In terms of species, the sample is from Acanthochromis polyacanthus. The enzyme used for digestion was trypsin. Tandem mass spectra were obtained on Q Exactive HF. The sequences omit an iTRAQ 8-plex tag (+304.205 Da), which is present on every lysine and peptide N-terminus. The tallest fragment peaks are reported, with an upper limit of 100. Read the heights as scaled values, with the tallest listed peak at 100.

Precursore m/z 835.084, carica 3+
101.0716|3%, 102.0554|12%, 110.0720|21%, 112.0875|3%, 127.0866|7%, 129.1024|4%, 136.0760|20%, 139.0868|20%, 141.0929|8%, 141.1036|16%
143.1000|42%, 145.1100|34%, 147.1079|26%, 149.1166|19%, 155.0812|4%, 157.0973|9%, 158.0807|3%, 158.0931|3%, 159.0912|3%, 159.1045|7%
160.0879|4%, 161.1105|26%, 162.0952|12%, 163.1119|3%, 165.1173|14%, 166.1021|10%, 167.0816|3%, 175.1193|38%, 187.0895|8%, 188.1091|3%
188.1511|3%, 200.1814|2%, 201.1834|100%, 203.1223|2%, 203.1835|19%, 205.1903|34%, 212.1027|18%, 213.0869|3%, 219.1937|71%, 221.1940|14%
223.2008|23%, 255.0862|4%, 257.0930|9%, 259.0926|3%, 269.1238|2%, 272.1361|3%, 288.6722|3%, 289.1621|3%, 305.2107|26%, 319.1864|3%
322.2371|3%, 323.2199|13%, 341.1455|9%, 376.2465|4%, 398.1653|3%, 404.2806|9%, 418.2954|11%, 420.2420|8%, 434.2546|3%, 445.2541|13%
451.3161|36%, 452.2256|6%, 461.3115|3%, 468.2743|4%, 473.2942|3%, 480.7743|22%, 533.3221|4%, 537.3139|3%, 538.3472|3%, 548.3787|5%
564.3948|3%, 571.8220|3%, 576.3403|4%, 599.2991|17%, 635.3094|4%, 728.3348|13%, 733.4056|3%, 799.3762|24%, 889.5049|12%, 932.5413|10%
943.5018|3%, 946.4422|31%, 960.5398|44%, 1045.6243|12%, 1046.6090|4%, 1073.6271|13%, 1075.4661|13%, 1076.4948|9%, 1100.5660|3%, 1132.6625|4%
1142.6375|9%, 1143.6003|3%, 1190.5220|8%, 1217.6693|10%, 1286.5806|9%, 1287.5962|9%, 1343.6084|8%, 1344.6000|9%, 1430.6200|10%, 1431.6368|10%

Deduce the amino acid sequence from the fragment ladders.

The neutral mass calculated from the precursor m/z 835.084 and charge 3+ is 2502.230 Da.

Start at 19.018 (water plus a proton) and follow the y series from the C-terminus:
y1 175.1193: +156.1015 = R
y2 289.1621: +114.0428 = N
y3 452.2256: +163.0635 = Y
y4 599.2991: +147.0735 = F
y5 728.3348: +129.0357 = E
y6 799.3762: +71.0414 = A
y7 946.4422: +147.0660 = F
y ion 1286.5806: +340.1384 = a gap of unknown composition
y ion 1343.6084: +57.0278 = G
Whole peptide (MH+) minus the last y ion: 1159.63 = a gap of unknown composition

From the N-terminus, the b series, with one proton (1.007) as its origin:
b1 461.3115: +460.3042 = R with the terminal +304.21
b2 576.3403: +115.0288 = D
b ion 889.5049: +313.1646 = a gap of unknown composition
b ion 960.5398: +71.0349 = A
b ion 1073.6271: +113.0873 = L/I
b ion 1217.6693: +144.0422 = possibly G + S (order not shown)

The complement of y 1343.6084 lies 87.01 from b 1073.6271: S

These singly charged ions give only part of the sequence: RD<313.1646>ALSG<340.1384>FAEFYNR. Leu and Ile weigh the same, so both are written L.

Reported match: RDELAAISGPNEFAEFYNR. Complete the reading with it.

Gap 313.1646 -> ELA (313.164)
Gap 340.1384 -> PNE (340.138)
Calculated mass 2502.245 Da; observed 2502.230 Da.

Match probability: 99%
Assignments: {"175.1193": "y_1", "289.1621": "y_2", "452.2256": "y_3", "599.2991": "y_4", "728.3348": "y_5", "799.3762": "y_6", "946.4422": "y_7", "1286.5806": "y_10", "1343.6084": "y_11", "1430.6200": "y_12", "461.3115": "b_1", "576.3403": "b_2", "288.6722": "b_2²⁺", "889.5049": "b_5", "445.2541": "b_5²⁺", "960.5398": "b_6", "480.7743": "b_6²⁺", "1073.6271": "b_7", "537.3139": "b_7²⁺", "1217.6693": "b_9", "158.0931": "y_1-NH3", "272.1361": "y_2-NH3", "943.5018": "b_6-NH3", "1142.6375": "b_8-H2O", "571.8220": "b_8-H2O²⁺", "932.5413": "a_6", "1045.6243": "a_7", "269.1238": "GPN internal", "341.1455": "PNE internal", "398.1653": "GPNE internal", "102.0554": "Imm-E", "112.0875": "Imm-R-NH3", "136.0760": "Imm-Y", "305.2107": "intact tag"}